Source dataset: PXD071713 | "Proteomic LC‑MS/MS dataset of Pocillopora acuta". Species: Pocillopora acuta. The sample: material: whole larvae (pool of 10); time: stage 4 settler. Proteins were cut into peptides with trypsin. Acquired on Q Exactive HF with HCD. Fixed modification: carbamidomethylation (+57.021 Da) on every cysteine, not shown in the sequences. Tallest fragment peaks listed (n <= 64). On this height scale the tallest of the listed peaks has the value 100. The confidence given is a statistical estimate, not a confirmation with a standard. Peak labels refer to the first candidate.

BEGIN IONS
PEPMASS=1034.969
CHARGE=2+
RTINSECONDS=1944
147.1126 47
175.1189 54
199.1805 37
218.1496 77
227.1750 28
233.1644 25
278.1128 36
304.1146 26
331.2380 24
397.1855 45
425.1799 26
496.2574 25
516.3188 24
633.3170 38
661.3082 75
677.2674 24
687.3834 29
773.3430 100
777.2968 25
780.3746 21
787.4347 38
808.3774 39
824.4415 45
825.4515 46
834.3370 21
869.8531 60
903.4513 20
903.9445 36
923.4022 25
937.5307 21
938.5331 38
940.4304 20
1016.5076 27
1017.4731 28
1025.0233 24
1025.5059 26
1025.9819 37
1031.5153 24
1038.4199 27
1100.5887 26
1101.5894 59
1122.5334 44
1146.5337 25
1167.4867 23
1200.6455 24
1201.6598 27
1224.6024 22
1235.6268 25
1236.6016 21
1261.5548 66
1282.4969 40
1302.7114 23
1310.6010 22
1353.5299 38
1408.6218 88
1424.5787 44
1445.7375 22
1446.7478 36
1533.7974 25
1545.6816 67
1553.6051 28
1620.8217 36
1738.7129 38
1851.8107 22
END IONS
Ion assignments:
y1	147.1126
y2	218.1496
b3	278.1128
y3	331.2380
a4	397.1855
b4	425.1799
y5	516.3188
a6	633.3170
b6	661.3082
b12 2+	677.2674
y14 2+	773.3430
y8	787.4347
b7	808.3774
b15 2+	834.3370
b16 2+	869.8531
b8	923.4022
y10	1031.5153
b9	1038.4199
y11	1146.5337
b10	1167.4867
y12	1261.5548
b11	1282.4969
b12	1353.5299
y13	1408.6218
b13	1424.5787
y14	1545.6816
b14	1553.6051
b16	1738.7129
b17	1851.8107
Peptide matches: {"GYGFVHFDDEDAAENAIAK": 0.99}
PTMs: none
Calculated monoisotopic mass: 2067.9174 Da
Explained intensity: 54%
Backbone bonds with an ion: 16 of 18
Residues whose order the peaks leave open: G1-G3